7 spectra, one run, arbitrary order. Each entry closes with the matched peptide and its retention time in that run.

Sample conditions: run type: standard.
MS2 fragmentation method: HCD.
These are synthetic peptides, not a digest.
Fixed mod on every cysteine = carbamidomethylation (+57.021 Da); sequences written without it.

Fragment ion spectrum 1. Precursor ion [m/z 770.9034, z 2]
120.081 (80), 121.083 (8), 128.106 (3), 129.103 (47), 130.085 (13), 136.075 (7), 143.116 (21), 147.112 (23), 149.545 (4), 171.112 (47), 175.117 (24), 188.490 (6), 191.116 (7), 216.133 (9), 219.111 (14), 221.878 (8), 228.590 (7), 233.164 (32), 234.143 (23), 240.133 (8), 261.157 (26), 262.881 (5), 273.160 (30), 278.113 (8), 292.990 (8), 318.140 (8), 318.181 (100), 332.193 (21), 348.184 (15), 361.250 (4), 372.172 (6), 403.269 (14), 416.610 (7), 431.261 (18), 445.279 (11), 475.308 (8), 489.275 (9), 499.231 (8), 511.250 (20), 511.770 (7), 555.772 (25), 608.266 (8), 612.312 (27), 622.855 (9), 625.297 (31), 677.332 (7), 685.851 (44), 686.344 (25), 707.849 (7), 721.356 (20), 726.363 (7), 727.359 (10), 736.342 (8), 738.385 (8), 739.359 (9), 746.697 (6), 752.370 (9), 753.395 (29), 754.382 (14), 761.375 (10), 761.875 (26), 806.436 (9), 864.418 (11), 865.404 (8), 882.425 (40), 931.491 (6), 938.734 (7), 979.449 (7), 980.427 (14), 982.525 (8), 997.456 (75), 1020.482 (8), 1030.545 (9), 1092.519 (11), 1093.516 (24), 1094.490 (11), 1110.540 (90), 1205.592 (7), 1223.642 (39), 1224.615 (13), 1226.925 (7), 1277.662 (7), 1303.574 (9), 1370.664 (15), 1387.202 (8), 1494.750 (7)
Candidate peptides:
  VAFLLDEKNYNSK	confident, 99%
Peak identities: 120.081 imm F | 121.083 imm F M+1 | 129.103 y1-18 | 130.085 y1-17 | 136.075 imm Y | 143.116 a2 | 147.112 y1 | 171.112 b2 | 191.116 internal AF-28 | 216.133 y2-18 | 219.111 internal AF | 233.164 internal FL-28 | 234.143 y2 | 261.157 internal FL | 278.113 internal NY | 318.181 b3 | 332.193 internal AFL | 348.184 y3 | 403.269 a4 | 431.261 b4 | 445.279 internal AFLL | 499.231 y8^2 | 511.250 y4 | 555.772 y9^2 | 608.266 y5-17 | 612.312 y10^2 | 625.297 y5 | 677.332 y11-17^2 | 685.851 y11^2 | 721.356 y12^2 | 753.395 y6 | 864.418 y7-18 | 865.404 y7-17 | 882.425 y7 | 979.449 y8-18 | 980.427 y8-17 | 997.456 y8 | 1030.545 b9 | 1092.519 y9-18 | 1093.516 y9-17 | 1110.540 y9 | 1205.592 y10-18 | 1223.642 y10
RT: 34.5 min

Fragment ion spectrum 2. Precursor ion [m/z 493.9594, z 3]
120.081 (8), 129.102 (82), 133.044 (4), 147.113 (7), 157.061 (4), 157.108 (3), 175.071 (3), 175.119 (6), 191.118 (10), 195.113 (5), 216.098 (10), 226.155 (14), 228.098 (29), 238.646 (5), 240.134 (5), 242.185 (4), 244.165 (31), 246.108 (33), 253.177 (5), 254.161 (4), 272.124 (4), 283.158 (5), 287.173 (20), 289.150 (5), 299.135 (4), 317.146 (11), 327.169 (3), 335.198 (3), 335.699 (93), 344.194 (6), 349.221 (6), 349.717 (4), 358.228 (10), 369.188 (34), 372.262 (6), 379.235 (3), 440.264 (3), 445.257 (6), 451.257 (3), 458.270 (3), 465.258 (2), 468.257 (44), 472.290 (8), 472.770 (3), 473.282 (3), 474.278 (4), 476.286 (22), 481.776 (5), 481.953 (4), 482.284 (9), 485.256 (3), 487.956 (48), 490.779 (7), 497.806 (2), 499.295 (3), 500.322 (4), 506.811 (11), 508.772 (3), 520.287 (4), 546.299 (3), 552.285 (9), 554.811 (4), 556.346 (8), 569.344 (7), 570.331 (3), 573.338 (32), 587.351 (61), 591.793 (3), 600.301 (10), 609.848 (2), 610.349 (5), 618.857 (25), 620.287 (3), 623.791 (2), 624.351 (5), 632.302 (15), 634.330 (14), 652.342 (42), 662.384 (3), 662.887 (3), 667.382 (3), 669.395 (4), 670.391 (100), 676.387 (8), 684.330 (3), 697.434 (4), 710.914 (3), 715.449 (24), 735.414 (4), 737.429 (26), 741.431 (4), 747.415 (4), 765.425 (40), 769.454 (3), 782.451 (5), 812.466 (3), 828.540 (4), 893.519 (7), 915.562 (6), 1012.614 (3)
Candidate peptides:
  RPDVPSLKSQKPK	confident, 99%
Peak identities: 129.102 y1-18 | 147.113 y1 | 216.098 internal SQ | 226.155 y2-18 | 242.185 internal LK | 244.165 y2 | 254.161 b2 | 283.158 b5^2 | 344.194 internal KSQ | 349.221 y6-18^2 | 349.717 y6-17^2 | 358.228 y6^2 | 369.188 b3 | 372.262 y3 | 440.264 a4 | 468.257 b4 | 472.290 internal KSQK | 481.776 b9-18^2 | 487.956 prec-18^3 | 490.779 b9^2 | 497.806 y9-18^2 | 500.322 y4 | 506.811 y9^2 | 546.299 b10-17^2 | 554.811 b10^2 | 556.346 y10^2 | 569.344 y5-18 | 570.331 y5-17 | 587.351 y5 | 609.848 b11-18^2 | 610.349 b11-17^2 | 618.857 b11^2 | 624.351 a6 | 634.330 b6-18 | 652.342 b6 | 662.384 y12^2 | 662.887 y12^2 M+1 | 667.382 b12^2 | 697.434 y6-18 | 715.449 y6 | 737.429 a7 | 747.415 b7-18 | 765.425 b7 | 828.540 y7 | 893.519 b8 | 915.562 y8 | 1012.614 y9
RT: 15.6 min

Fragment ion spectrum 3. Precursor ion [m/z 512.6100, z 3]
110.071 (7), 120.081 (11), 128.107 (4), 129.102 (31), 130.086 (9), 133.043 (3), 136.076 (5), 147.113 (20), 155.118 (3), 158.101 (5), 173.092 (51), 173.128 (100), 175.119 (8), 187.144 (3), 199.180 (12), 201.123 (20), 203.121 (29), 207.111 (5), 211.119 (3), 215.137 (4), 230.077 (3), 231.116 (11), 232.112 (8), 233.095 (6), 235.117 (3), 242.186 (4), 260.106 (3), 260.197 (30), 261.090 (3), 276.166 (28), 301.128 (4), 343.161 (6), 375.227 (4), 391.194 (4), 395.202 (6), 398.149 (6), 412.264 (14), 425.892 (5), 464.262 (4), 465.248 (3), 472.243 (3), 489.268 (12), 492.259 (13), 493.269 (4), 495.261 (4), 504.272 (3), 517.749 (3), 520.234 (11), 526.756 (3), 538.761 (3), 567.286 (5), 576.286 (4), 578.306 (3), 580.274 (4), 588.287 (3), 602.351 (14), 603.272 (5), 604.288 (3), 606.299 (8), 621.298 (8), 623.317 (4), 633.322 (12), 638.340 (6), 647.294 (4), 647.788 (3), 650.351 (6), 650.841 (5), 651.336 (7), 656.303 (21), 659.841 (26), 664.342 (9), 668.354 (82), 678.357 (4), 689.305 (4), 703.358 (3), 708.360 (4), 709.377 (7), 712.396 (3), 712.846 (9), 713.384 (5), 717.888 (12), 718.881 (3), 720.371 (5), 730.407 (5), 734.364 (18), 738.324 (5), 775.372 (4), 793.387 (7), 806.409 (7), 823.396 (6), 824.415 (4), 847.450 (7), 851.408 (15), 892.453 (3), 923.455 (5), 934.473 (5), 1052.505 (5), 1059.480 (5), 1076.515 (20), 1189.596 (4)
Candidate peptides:
  TVARYSQQLNDLK	confident, 99%
Peak identities: 129.102 y1-18 | 130.086 y1-17 | 136.076 imm Y | 147.113 y1 | 173.128 a2 | 201.123 b2 | 242.186 y2-18 | 260.197 y2 | 343.161 internal LND | 375.227 y3 | 472.243 y4-17 | 489.268 y4 | 602.351 y5 | 659.841 y11-17^2 | 668.354 y11^2 | 678.357 b6 | 709.377 y12-17^2 | 712.396 y6-18 | 713.384 y6-17 | 717.888 y12^2 | 730.407 y6 | 806.409 b7 | 934.473 b8
RT: 25.8 min

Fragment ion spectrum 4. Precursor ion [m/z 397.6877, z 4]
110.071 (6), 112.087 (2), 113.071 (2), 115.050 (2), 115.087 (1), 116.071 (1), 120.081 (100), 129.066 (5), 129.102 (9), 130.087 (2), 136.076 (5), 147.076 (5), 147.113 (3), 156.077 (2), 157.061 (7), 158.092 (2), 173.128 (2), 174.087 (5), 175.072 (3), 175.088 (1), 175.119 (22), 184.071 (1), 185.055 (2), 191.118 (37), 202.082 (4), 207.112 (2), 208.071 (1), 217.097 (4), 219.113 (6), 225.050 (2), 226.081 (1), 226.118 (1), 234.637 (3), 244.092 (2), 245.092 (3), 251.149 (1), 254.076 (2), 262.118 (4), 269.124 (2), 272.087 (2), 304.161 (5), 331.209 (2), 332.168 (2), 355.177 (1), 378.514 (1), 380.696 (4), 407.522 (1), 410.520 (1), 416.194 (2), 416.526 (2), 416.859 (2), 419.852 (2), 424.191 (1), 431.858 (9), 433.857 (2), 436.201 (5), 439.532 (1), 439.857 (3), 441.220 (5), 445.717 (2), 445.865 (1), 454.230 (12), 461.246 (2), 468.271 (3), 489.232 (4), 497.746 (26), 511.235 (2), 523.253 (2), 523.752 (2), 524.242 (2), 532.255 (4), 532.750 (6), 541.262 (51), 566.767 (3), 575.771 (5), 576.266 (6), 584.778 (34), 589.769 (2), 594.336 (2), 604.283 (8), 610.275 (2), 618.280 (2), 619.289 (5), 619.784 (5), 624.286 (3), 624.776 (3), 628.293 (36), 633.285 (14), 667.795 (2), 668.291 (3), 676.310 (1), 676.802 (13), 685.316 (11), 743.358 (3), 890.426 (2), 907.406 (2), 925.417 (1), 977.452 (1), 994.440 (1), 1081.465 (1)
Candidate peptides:
  AFNSSSSFRYHER	confident, 99%
Peak identities: 110.071 imm H | 112.087 imm R-17 | 120.081 imm F | 136.076 imm Y | 147.076 internal SS-28 | 157.061 internal SS-18 | 158.092 y1-17 | 174.087 internal NS-28 | 175.072 internal SS | 175.088 internal NS-28 M+1 | 175.119 y1 | 184.071 internal NS-18 | 191.118 a2 | 202.082 internal NS | 219.113 b2 | 262.118 internal FN | 304.161 y2 | 332.168 y7^3 | 380.696 y5^2 | 424.191 y3-17 | 441.220 y3 | 445.717 y6-17^2 | 454.230 y6^2 | 489.232 y7-17^2 | 497.746 y7^2 | 532.255 y8-18^2 | 532.750 y8-17^2 | 541.262 y8^2 | 575.771 y9-18^2 | 576.266 y9-17^2 | 584.778 y9^2 | 604.283 y4 | 619.289 y10-18^2 | 619.784 y10-17^2 | 628.293 y10^2 | 676.310 y11-18^2 | 676.802 y11-17^2 | 685.316 y11^2 | 743.358 y5-17 | 890.426 y6-17 | 977.452 y7-17
RT: 19.6 min

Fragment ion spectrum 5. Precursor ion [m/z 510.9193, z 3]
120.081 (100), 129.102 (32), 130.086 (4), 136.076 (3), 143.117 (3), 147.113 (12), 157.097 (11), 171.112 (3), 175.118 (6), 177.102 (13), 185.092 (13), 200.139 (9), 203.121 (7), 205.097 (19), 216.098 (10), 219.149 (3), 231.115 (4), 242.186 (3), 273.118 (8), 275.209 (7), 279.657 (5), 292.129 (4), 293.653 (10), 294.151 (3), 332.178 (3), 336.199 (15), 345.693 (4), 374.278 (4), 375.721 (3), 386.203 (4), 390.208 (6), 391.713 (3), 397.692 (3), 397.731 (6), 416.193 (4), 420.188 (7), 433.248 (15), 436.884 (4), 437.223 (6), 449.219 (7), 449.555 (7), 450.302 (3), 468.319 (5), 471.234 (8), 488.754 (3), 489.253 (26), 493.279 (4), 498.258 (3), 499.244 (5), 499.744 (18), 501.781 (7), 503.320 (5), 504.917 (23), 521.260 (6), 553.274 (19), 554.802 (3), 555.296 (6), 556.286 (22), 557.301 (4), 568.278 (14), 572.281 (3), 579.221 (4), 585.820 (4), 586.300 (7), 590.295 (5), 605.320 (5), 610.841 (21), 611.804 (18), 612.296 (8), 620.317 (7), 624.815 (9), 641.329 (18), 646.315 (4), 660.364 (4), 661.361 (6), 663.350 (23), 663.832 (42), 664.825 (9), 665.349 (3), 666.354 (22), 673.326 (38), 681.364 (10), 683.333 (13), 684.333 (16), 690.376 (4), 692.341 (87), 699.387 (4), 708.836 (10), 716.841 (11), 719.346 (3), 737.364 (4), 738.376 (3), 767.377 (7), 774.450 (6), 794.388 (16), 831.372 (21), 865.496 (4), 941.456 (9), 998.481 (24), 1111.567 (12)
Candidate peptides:
  FGSQLGFMCEVKK	confident, 99%
Peak identities: 120.081 imm F | 129.102 y1-18 | 130.086 y1-17 | 143.117 internal LG-28 | 147.113 y1 | 171.112 internal LG | 177.102 a2 | 205.097 b2 | 216.098 internal SQ | 273.118 internal GSQ | 275.209 y2 | 292.129 b3 | 332.178 y5^2 | 374.278 y3 | 386.203 internal GSQL | 420.188 b4 | 449.219 internal LGFM | 471.234 y7^2 | 499.744 y8^2 | 503.320 y4 | 504.917 prec-18^3 | 556.286 y9^2 | 572.281 b6-18 | 590.295 b6 | 611.804 y10-17^2 | 620.317 y10^2 | 663.350 y5 | 663.832 y11^2 | 683.333 y12-18^2 | 692.341 y12^2 | 719.346 b7-18 | 737.364 b7 | 794.388 y6 | 941.456 y7 | 998.481 y8 | 1111.567 y9
RT: 35.7 min

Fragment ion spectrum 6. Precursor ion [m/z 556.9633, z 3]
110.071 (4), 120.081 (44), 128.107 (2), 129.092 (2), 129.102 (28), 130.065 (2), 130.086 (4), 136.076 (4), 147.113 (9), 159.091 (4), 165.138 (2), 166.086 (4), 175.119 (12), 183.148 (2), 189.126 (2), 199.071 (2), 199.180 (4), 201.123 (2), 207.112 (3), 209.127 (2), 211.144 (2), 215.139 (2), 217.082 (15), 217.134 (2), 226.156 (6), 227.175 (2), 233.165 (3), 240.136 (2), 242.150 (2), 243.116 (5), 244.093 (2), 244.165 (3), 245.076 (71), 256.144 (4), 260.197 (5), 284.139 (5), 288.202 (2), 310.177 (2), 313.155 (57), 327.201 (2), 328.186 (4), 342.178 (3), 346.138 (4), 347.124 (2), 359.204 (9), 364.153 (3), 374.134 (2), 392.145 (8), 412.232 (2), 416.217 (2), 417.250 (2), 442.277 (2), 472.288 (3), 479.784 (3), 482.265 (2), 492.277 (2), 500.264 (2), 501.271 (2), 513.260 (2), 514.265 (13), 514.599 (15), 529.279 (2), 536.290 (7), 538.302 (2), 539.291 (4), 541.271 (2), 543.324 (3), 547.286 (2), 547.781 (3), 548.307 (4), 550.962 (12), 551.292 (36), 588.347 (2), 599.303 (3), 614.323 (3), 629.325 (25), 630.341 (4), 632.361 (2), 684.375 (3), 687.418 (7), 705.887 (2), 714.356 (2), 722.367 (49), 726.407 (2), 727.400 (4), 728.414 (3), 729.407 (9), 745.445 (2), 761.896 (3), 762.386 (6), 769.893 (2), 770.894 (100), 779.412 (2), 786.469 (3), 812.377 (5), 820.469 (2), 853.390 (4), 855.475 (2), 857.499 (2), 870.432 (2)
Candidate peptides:
  KPWWARDWALPSR	confident, 99%
Peak identities: 159.091 imm W | 175.119 y1 | 209.127 b2-17 | 226.156 b2 | 342.178 y3-17 | 359.204 y3 | 412.232 b3 | 472.288 y4 | 514.265 y12^3 | 514.599 y12^3 M+1 | 536.290 y9^2 | 543.324 y5 | 550.962 prec-18^3 | 551.292 prec-17^3 | 599.303 b9^2 | 629.325 y10^2 | 722.367 y11^2 | 729.407 y6 | 761.896 y12-18^2 | 762.386 y12-17^2 | 770.894 y12^2
RT: 41.3 min

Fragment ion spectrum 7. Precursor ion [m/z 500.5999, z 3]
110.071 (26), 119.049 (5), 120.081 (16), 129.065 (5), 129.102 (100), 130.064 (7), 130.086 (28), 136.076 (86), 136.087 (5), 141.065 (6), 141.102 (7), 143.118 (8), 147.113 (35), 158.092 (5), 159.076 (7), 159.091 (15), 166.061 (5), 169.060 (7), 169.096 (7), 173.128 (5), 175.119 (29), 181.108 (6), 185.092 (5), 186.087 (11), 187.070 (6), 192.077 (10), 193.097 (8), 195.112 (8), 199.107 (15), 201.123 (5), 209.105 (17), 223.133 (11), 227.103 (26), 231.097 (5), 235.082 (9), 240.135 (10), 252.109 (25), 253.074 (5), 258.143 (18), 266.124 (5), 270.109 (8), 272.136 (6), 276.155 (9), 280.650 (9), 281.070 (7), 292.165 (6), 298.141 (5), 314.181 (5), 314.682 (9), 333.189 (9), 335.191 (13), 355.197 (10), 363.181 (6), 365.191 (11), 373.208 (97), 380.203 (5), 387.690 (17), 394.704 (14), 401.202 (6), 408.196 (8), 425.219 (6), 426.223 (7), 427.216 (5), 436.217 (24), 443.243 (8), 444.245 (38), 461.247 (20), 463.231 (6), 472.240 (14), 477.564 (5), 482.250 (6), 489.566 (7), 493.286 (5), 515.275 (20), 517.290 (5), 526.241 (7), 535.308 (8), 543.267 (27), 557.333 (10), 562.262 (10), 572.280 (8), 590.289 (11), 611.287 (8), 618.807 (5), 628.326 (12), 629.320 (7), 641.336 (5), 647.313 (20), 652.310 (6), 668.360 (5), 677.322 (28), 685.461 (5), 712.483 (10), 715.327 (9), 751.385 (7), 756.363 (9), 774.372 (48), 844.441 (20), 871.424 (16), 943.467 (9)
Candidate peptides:
  YKNHIGTEIAPEK	confident, 99%
Peak identities: 110.071 imm H | 129.102 y1-18 | 130.086 y1-17 | 136.076 imm Y | 147.113 y1 | 258.143 y2-18 | 272.136 b4^2 | 276.155 y2 | 292.165 b2 | 298.141 internal APE | 355.197 y3-18 | 365.191 internal NHI | 373.208 y3 | 380.203 internal KNH | 401.202 internal IGTE | 427.216 y4-17 | 444.245 y4 | 463.231 b8-18^2 | 472.240 b8^2 | 493.286 internal KNHI | 515.275 a4 | 526.241 b4-17 | 543.267 b4 | 557.333 y5 | 668.360 y6-18 | 844.441 y8 | 943.467 b8
Probable co-eluting peptide: GQKWQPPSEQGTR [z=3] - 175.119 y1 | 186.087 b2 | 314.181 b3 | 333.189 y3 | 461.247 y4 | 590.289 y5 | 677.322 y6 | 774.372 y7 | 871.424 y8
RT: 18.5 min